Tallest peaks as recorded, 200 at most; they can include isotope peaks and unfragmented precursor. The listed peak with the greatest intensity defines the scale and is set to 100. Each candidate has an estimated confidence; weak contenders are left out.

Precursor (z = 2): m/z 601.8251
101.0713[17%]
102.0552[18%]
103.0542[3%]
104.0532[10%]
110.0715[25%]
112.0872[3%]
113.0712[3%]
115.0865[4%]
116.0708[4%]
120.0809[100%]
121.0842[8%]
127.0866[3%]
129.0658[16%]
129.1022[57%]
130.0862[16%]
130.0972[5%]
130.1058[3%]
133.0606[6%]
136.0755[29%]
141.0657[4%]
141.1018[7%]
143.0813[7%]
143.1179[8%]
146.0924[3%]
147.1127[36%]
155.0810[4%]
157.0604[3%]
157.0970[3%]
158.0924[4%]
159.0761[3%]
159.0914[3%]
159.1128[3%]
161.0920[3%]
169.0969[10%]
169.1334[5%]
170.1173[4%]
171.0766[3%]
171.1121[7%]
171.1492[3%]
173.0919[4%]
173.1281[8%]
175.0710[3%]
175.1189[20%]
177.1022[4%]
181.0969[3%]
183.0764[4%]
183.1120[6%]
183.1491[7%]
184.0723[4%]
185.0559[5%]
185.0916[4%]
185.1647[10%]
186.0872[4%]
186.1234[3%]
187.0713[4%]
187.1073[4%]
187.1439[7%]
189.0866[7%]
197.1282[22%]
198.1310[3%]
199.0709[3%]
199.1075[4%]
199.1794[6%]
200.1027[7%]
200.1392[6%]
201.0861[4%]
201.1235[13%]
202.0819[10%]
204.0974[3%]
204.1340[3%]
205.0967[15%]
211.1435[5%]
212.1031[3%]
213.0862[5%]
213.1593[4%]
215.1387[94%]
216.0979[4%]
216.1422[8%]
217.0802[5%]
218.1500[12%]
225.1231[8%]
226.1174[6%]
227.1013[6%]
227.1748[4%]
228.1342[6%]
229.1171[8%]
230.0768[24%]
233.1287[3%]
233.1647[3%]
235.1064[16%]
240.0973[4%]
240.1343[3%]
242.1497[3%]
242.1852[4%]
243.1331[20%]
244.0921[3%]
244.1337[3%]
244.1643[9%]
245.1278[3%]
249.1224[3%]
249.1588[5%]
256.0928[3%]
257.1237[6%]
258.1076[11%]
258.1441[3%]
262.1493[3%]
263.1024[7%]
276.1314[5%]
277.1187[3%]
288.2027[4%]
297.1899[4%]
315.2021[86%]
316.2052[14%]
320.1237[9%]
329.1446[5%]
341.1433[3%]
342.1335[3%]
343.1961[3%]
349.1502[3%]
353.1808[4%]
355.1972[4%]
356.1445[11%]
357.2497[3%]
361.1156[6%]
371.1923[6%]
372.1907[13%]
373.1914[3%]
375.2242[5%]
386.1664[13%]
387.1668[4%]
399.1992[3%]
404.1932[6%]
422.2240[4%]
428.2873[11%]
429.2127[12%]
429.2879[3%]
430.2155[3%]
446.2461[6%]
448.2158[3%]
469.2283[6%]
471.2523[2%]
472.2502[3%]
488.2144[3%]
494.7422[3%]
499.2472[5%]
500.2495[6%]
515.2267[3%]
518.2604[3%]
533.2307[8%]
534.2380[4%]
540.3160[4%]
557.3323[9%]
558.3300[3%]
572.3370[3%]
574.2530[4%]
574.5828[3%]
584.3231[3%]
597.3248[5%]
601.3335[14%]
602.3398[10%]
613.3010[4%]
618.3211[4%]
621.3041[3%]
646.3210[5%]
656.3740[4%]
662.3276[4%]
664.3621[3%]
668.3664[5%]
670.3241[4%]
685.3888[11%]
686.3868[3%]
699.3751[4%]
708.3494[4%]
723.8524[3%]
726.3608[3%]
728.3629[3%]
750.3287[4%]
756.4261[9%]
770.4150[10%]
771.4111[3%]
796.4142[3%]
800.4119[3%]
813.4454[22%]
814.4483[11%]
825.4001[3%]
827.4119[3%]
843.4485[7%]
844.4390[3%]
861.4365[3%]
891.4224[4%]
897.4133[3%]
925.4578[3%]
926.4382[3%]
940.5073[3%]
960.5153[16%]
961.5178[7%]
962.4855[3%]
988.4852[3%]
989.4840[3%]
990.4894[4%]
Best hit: EIFGAQEIPAK
Confidence: near certain
Also possible: nothing close
PTMs: none
Calculated monoisotopic mass: 1201.6343 Da
Precursor error: +1.1 ppm
Matched intensity: 53%
Bond coverage: 9 of 10
Taxon: Drosophila melanogaster
Precursor neutral mass: 1201.636 Da
Order not shown by the fragments: E1-I2
Explained peaks:
- 120.0809: immonium F
- 215.1387: a2
- 315.2021: y3
- 129.1022: y1-H2O
- 147.1127: y1
- 813.4454: y8
- 243.1331: b2
- 102.0552: a1
- 101.0713: immonium Q
- 130.0862: y1-NH3
- 960.5153: y9
- 129.0658: int(GA)
- 205.0967: int(FG)
- 316.2052: y3 isotope
- 201.1235: y2-NH3
- 386.1664: int(GAQE)
- 372.1907: b3-H2O
- 218.1500: y2
- 429.2127: b4-H2O
- 685.3888: y6
- 428.2873: y4
- 258.1076: int(QE)
- 814.4483: y8 isotope
- 169.0969: int(PA)
- 756.4261: y7
- 557.3323: y5
- 121.0842: immonium F isotope
- 225.1231: b2-H2O
- 216.1422: a2 isotope
- 141.1018: int(PA-CO)
- 200.1027: int(AQ)
- 961.5178: y9 isotope
- 183.1491: int(IP-CO)
- 257.1237: int(GAQ)
- 404.1932: int(FGAQ)
- 371.1923: int(QEI)
- 500.2495: b5-H2O
- 200.1392: y2-H2O
- 668.3664: y6-NH3
- 211.1435: int(IP)
- 329.1446: int(AQE)
- 646.3210: b6
- 297.1899: y3-H2O
- 240.0973: int(QE-H2O)
- 387.1668: int(GAQE) isotope
- 353.1808: int(QEI-H2O)
- 618.3211: a6
- 177.1022: int(FG-CO)
- 244.1337: b2 isotope
- 130.1058: y1-H2O isotope
- 373.1914: b3-H2O isotope
- 343.1961: y6++
- 430.2155: b4-H2O isotope
- 429.2879: y4 isotope
- 686.3868: y6 isotope
- 518.2604: b5
- 472.2502: y9-NH3++
- 796.4142: y8-NH3

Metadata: The sample material stems from Drosophila melanogaster. The protein sample was treated with trypsin for digestion. Acquisition: HCD on Q Exactive.